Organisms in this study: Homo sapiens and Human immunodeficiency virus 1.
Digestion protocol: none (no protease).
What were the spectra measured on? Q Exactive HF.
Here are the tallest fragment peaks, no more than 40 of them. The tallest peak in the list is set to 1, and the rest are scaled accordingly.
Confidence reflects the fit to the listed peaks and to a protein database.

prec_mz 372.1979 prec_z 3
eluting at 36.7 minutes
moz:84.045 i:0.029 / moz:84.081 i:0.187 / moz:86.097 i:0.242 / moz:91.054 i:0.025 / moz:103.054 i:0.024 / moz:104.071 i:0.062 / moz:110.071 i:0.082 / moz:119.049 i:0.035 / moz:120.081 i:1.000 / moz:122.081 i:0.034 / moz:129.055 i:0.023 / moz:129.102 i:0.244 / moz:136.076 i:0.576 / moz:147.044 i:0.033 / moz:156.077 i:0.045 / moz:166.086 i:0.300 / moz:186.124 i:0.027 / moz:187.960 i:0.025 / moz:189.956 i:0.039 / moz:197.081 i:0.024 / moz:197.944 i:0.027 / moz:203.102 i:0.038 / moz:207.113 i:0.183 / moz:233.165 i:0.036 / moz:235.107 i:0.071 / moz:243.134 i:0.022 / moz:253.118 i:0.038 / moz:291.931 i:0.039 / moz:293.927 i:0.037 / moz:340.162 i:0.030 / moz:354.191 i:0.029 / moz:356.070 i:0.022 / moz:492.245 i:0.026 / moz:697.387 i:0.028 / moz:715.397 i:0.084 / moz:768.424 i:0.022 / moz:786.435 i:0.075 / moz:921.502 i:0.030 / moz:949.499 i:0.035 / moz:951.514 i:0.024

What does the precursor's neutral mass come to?
Take the m/z, subtract 1.00728, multiply what remains by 3, and you get 1113.572 Da.

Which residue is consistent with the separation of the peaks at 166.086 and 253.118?
Difference 87.032, in line with serine (S) (residue mass 87.032).

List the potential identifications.
YAKEKLESF
Estimated confidence: very strong, 99%
Other possibilities: none

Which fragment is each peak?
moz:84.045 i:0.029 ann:immonium E-H2O / moz:84.081 i:0.187 ann:immonium K-NH3 / moz:86.097 i:0.242 ann:immonium L/I / moz:91.054 i:0.025 ann:none / moz:103.054 i:0.024 ann:none / moz:104.071 i:0.062 ann:none / moz:110.071 i:0.082 ann:none / moz:119.049 i:0.035 ann:none / moz:120.081 i:1.000 ann:immonium F / moz:122.081 i:0.034 ann:none / moz:129.055 i:0.023 ann:none / moz:129.102 i:0.244 ann:none / moz:136.076 i:0.576 ann:immonium Y / moz:147.044 i:0.033 ann:none / moz:156.077 i:0.045 ann:none / moz:166.086 i:0.300 ann:y1 / moz:186.124 i:0.027 ann:none / moz:187.960 i:0.025 ann:none / moz:189.956 i:0.039 ann:none / moz:197.081 i:0.024 ann:none / moz:197.944 i:0.027 ann:none / moz:203.102 i:0.038 ann:none / moz:207.113 i:0.183 ann:a2 / moz:233.165 i:0.036 ann:none / moz:235.107 i:0.071 ann:b2 / moz:243.134 i:0.022 ann:LE internal / moz:253.118 i:0.038 ann:y2 / moz:291.931 i:0.039 ann:none / moz:293.927 i:0.037 ann:none / moz:340.162 i:0.030 ann:none / moz:354.191 i:0.029 ann:none / moz:356.070 i:0.022 ann:none / moz:492.245 i:0.026 ann:b4 / moz:697.387 i:0.028 ann:none / moz:715.397 i:0.084 ann:none / moz:768.424 i:0.022 ann:none / moz:786.435 i:0.075 ann:none / moz:921.502 i:0.030 ann:a8 / moz:949.499 i:0.035 ann:b8 / moz:951.514 i:0.024 ann:y8

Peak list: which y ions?
y1, y2 and y8.

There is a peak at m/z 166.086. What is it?
Identity of m/z 166.086: y1 - the last residue (F), charge 1+.

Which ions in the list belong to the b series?
b2, b4 and b8.